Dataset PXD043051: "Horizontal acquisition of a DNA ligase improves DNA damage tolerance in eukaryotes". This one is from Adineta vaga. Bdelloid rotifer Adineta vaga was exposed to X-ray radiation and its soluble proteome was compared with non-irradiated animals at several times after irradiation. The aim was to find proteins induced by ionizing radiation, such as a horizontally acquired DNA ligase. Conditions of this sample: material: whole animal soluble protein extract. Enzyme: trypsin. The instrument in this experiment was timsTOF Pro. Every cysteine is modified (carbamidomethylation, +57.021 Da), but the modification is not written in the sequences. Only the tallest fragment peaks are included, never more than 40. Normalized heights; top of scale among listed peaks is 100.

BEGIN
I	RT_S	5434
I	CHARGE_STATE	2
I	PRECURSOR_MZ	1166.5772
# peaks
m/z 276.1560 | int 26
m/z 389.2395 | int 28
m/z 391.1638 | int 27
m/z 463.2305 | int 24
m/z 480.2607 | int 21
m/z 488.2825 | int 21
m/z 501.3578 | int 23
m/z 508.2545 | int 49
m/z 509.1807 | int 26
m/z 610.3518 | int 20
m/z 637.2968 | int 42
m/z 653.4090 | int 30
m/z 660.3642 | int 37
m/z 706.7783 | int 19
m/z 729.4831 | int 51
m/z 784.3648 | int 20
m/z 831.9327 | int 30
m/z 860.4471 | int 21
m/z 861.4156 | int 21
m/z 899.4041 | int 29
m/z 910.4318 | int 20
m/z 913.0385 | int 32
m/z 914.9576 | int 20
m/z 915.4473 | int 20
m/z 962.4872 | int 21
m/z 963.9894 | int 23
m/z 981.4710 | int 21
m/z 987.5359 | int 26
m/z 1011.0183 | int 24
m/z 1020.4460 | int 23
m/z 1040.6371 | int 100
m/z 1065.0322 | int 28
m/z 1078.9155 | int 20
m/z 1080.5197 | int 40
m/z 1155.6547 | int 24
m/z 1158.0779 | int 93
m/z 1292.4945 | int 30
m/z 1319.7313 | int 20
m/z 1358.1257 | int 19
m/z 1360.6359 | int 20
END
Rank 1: GFGFVEFDDYDPVDKIVLEK - 99%
PTMs: none | Error: +3.8 ppm | Explained intensity: 45% | Cleavages seen: 10 of 19 | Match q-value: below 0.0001 | Order taken from the database: G1-F4, D9-Y10, P12-D14, K15-V17, E19-K20
Labelled peaks:
  276.1560 y2+
  389.2395 y3+
  480.2607 a5+
  508.2545 b5+
  637.2968 b6+
  729.4831 y6+
  784.3648 b7+
  899.4041 b8+
  962.4872 y16++
  1040.6371 y9+
  1155.6547 y10+
  1158.0779 prec-NH3++
  1292.4945 b11+